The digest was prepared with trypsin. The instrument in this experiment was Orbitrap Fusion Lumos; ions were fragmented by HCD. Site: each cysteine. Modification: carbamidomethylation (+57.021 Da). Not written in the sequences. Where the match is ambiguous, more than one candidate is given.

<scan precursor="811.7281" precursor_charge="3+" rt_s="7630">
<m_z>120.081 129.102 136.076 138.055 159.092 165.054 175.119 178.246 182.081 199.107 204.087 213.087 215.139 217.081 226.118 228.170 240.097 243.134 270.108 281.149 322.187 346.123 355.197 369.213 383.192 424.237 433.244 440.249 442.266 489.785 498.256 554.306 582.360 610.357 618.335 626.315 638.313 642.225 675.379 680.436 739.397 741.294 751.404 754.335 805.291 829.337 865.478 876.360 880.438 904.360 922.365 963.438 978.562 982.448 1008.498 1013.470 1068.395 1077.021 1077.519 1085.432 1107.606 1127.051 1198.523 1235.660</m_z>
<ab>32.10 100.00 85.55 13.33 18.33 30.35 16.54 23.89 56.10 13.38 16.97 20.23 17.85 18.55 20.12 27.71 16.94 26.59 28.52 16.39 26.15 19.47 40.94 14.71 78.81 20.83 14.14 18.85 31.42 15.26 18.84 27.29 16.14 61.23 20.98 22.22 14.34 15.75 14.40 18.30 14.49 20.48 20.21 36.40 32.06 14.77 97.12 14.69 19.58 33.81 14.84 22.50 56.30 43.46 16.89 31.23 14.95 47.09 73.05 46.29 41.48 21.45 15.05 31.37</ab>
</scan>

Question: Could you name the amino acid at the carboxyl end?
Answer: Tyrosine [Y].

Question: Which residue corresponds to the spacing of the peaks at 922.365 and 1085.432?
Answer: A residue mass of 163.063, that of tyrosine (Y), matches the observed gap of 163.067.

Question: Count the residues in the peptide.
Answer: Number of residues: 21.

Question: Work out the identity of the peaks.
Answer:
182.081: y1 +Y
281.149: y2 +V
922.365: y7
1085.432: y8 +Y
1198.523: y9 +L
228.170: b2 +KV
440.249: b4 +PD
610.357: b6 +GL
865.478: b9 +PSA
433.244: b9^2+
978.562: b10 +L
489.785: b10^2+
1107.606: b11 +E
554.306: b11^2+
1235.660: b12 +Q
618.335: b12^2+
1077.021: b19^2+
904.360: y7-H2O
424.237: b9-H2O^2+
582.360: a6
213.087: PD internal
215.139: LE-CO internal
243.134: LE internal
270.108: PDG internal
355.197: GLPS internal
369.213: LPSA internal
383.192: PDGL internal
498.256: PSALE internal
626.315: PSALEQ internal
136.076: Imm-Y
1077.519: b19^2+ isotope

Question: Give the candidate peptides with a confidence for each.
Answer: KVPDGLPSALEQLYM[Oxidation]EHNNVY - very likely, 95%

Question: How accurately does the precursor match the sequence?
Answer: -2.4 ppm, based on a calculated m/z of 811.7300.

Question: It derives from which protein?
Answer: Fibromodulin (FMOD, Q06828), residues 237 to 257.

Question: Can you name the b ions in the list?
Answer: b2, b4, b6, b9, b10, b11, b12 and b19.